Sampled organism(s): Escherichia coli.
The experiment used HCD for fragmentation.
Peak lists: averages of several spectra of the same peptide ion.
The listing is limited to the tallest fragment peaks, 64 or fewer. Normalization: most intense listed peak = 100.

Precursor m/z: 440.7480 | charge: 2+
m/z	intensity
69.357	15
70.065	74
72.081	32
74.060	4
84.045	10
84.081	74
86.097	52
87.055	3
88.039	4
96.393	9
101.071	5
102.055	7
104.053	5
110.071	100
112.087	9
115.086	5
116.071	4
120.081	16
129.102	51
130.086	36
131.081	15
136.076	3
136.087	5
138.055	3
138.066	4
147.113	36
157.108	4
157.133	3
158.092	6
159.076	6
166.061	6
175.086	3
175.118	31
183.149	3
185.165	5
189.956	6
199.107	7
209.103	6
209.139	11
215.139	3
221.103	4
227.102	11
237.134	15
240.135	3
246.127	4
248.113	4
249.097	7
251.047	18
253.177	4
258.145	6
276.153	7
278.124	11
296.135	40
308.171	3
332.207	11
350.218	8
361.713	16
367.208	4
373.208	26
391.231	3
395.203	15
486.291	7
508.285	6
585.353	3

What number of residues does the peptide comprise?
It contains 8 residues.

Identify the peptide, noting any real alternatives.
SAHVLPEK
Certainty: 0.99

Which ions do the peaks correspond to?
  70.07 imm. P
  72.08 imm. V
  84.05 imm. E-H2O
  84.08 imm. K-NH3
  86.10 imm. L/I
  102.06 imm. E
  110.07 imm. H
  129.10 y1-H2O
  130.09 y1-NH3
  131.08 a2
  147.11 y1
  159.08 b2
  199.11 internal PE-CO
  209.10 internal AH
  209.14 internal HV-CO
  227.10 internal PE
  237.13 internal HV
  258.15 y2-H2O
  276.15 y2
  278.12 b3-H2O
  296.14 b3
  308.17 internal AHV
  350.22 internal HVL
  361.71 y6++
  367.21 a4
  373.21 y3
  395.20 b4
  486.29 y4
  508.29 b5
  585.35 y5

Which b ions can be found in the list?
b2, b3, b4 and b5.

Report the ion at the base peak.
m/z 110.071 is imm. H: the immonium ion of histidine.

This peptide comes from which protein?
Uncharacterized protein GfcC (gfcC, P75883), residues 223 to 230.

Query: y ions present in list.
y1, y2, y3, y4, y5 and y6.